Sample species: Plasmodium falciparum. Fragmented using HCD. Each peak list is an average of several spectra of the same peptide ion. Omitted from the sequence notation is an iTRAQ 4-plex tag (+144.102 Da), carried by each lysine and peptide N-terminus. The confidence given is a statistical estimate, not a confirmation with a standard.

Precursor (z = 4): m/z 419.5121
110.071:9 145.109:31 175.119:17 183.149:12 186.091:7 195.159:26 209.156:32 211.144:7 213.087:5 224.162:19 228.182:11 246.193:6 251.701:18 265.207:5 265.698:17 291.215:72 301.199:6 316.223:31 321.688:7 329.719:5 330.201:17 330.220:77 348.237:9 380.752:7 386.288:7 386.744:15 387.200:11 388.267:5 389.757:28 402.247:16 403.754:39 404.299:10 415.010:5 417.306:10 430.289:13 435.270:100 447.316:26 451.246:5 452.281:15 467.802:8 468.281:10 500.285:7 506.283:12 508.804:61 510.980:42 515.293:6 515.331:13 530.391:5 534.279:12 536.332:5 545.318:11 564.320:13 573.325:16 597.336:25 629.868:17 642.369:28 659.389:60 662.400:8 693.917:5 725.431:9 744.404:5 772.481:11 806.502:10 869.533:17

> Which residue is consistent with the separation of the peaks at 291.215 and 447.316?
A difference of 156.101 is observed; it matches arginine (R), residue mass 156.101.

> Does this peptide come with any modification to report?
Negative.

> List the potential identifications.
KIEFPLPDRK, 99%

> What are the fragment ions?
{"291.215": "y(1) +K", "447.316": "y(2) +R", "224.162": "y(2)++", "659.389": "y(4) +PD", "330.201": "y(4)++", "772.481": "y(5) +L", "386.744": "y(5)++", "869.533": "y(6) +P", "435.270": "y(6)++", "573.325": "y(8)++ +EF", "629.868": "y(9)++ +I", "417.306": "b(1) +K", "209.156": "b(1)++", "530.391": "b(2) +I", "265.698": "b(2)++", "330.220": "b(3)++ +E", "806.502": "b(4) +F", "403.754": "b(4)++", "452.281": "b(5)++ +P", "430.289": "y(2)-NH3", "545.318": "y(3)-NH3", "642.369": "y(4)-NH3", "321.688": "y(4)-NH3++", "500.285": "y(7)-NH3++", "564.320": "y(8)-H2O++", "415.010": "p-H2O++++", "183.149": "internal PL-CO", "211.144": "internal PL", "213.087": "internal PD", "145.109": "cleaved tag"}

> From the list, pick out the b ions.
b1, b2, b3, b4 and b5.

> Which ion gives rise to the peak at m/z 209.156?
mz=209.156; ion=b(1)++; description=the first residue (K), charge 2+

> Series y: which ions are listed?
y1, y2, y4, y5, y6, y8 and y9.